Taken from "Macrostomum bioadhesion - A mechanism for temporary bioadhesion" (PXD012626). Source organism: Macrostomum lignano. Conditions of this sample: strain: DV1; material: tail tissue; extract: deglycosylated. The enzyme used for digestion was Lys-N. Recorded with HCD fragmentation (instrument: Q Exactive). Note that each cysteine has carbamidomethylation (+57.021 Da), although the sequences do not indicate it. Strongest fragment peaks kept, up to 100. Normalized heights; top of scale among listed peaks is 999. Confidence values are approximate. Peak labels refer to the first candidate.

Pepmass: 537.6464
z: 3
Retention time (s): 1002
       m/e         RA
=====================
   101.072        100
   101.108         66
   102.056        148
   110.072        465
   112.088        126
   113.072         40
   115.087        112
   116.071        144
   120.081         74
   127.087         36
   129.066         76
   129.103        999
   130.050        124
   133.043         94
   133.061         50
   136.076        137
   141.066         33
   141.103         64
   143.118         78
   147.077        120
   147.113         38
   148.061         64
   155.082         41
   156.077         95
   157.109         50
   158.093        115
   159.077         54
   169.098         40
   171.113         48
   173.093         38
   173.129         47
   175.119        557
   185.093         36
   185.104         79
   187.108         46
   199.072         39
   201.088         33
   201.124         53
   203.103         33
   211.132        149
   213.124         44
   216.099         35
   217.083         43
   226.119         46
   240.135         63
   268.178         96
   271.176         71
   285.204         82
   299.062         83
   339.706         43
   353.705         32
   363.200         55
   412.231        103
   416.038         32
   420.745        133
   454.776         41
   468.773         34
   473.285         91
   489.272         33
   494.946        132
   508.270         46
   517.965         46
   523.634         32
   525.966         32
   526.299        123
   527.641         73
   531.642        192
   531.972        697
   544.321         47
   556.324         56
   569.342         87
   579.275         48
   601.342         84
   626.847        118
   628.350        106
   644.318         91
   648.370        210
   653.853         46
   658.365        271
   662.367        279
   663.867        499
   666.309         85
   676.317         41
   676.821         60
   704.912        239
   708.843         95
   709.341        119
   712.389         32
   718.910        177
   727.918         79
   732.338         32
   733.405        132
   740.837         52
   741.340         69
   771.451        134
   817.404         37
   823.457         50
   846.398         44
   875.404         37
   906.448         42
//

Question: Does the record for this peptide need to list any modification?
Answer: None to report.

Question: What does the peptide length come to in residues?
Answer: It has 17 residues.

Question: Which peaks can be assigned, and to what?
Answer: 101.108 [a1] | 112.088 [imm(R-NH3)] | 157.109 [y1-H2O] | 158.093 [y1-NH3] | 175.119 [y1] | 216.099 [int(AGS)] | 268.178 [b2-NH3] | 271.176 [y2-NH3] | 285.204 [b2] | 412.231 [b8-NH3++] | 420.745 [b8++] | 468.773 [b9-NH3++] | 473.285 [y5] | 494.946 [y16+++] | 531.642 [prec-H2O+++] | 531.972 [prec-NH3+++] | 544.321 [y6] | 556.324 [y12++] | 601.342 [y7] | 626.847 [b14++] | 628.350 [y14++] | 653.853 [b15-NH3++] | 658.365 [y8] | 662.367 [b15++] | 663.867 [y15++] | 718.910 [b16++] | 733.405 [y16-NH3++] | 771.451 [y9] | 823.457 [b8-NH3]

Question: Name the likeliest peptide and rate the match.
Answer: KRAGSPSRLGGAGGALR
Chance of being right: 0.99
Other contenders: none